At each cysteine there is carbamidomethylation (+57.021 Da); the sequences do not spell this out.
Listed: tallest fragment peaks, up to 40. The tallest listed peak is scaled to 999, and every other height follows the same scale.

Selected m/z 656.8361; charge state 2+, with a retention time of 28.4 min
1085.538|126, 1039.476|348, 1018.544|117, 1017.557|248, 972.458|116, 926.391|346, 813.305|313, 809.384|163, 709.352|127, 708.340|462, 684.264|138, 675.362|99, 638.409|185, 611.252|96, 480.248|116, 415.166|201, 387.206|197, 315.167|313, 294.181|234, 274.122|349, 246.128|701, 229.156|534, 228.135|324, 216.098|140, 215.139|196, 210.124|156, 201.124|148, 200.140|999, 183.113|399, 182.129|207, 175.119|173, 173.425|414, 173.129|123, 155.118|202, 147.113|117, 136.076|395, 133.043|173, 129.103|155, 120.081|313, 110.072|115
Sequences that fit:
1. QVLYTPMADFK (firm, 99%)
PTMs: none; Matched intensity: 38%; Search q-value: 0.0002; Observed mass: 1311.658 Da; Stretches of unproven order: Q1-V2, P6-M7, A8-D9
Annotated peaks:
120.081	imm. F
129.103	y1-H2O
136.076	imm. Y
147.113	y1
200.140	a2
210.124	b2-H2O
228.135	b2
294.181	y2
415.166	internal-PMAD
480.248	y4
708.340	y6
809.384	y7
972.458	y8
1085.538	y9

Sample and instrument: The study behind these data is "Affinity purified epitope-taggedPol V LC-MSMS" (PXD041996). The sample derives from Arabidopsis thaliana. The proteins underwent trypsin digestion. Fragmentation was carried out by HCD, with Q Exactive as the instrument.